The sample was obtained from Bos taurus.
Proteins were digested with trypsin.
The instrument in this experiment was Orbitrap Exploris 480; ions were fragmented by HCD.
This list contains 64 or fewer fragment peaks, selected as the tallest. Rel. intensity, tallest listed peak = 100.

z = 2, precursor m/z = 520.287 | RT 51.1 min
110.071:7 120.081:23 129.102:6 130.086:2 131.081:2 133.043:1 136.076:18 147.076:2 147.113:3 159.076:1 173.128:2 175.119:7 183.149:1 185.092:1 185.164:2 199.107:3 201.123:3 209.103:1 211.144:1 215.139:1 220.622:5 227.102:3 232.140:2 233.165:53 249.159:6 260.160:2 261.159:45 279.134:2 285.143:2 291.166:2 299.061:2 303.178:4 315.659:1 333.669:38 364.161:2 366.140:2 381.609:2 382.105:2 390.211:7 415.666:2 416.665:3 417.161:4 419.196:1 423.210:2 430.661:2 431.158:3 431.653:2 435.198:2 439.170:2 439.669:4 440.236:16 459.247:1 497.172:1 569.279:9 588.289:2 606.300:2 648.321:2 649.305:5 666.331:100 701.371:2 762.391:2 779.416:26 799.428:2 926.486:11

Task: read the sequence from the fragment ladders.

Charge 2+ and m/z 520.287 put the neutral mass of the precursor at 1038.559 Da.

y series | from C-terminus | start H2O + H+ (19.018):
y1 175.119: +156.101 = R
y2 232.140: +57.021 = G
y3 303.178: +71.038 = A
y4 440.236: +137.058 = H
y5 569.279: +129.043 = E
y6 666.331: +97.052 = P
y7 779.416: +113.085 = L/I
y8 926.486: +147.070 = F
The last y ion falls 113.08 short of MH+, which corresponds to L/I

The matched sequence, IFLPEHAGR, has a theoretical mass of 1038.561 Da. The ladders do not distinguish L from I.

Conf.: 99%
Labelled peaks: 175.12 [y_1] | 232.14 [y_2] | 303.18 [y_3] | 440.24 [y_4] | 220.62 [y_4^2] | 569.28 [y_5] | 285.14 [y_5^2] | 666.33 [y_6] | 333.67 [y_6^2] | 779.42 [y_7] | 390.21 [y_7^2] | 926.49 [y_8] | 261.16 [b_2] | 423.21 [y_4-NH3] | 648.32 [y_6-H2O] | 649.31 [y_6-NH3] | 762.39 [y_7-NH3] | 233.17 [a_2] | 183.15 [internal-LP-CO] | 199.11 [internal-PE-CO] | 209.10 [internal-HA] | 211.14 [internal-LP] | 227.10 [internal-PE] | 364.16 [internal-PEH] | 435.20 [internal-PEHA] | 110.07 [immonium H] | 120.08 [immonium F]